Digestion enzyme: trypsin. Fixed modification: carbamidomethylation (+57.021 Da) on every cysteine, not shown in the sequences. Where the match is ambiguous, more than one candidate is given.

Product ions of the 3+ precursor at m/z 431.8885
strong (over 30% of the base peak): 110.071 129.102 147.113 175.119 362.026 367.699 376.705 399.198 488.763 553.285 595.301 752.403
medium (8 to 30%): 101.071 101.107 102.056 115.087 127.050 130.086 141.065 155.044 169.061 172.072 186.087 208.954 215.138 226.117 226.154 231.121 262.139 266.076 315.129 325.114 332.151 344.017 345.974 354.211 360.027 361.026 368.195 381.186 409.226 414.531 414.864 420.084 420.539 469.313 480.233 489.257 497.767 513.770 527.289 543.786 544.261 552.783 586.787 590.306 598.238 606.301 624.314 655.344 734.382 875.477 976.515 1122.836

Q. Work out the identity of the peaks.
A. imm Q at 101.071; imm K at 101.107; imm E at 102.056; imm H at 110.071; y1-H2O at 129.102; y1-NH3 at 130.086; y1 at 147.113; b2-NH3 at 155.044; b2 at 172.072; internal GQ at 186.087; internal PQ at 226.117; y2 at 262.139; internal GQE at 315.129; internal PQK at 354.211; y6-H2O 2+ at 367.699; y6-NH3 2+ at 368.195; y6 2+ at 376.705; y3-H2O at 381.186; y3 at 399.198; y8-H2O 2+ at 488.763; y8-NH3 2+ at 489.257; y8 2+ at 497.767; y4 at 527.289; y9-NH3 2+ at 553.285; y10 2+ at 590.306; internal PQKHD at 606.301; y5 at 655.344; y6 at 752.403; y8-H2O at 976.515

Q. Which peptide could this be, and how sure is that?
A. NGQELPQKHDK (confidence 0.99)

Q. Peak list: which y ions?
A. y1, y2, y3, y4, y5, y6, y8 and y10.

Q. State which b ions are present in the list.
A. b2.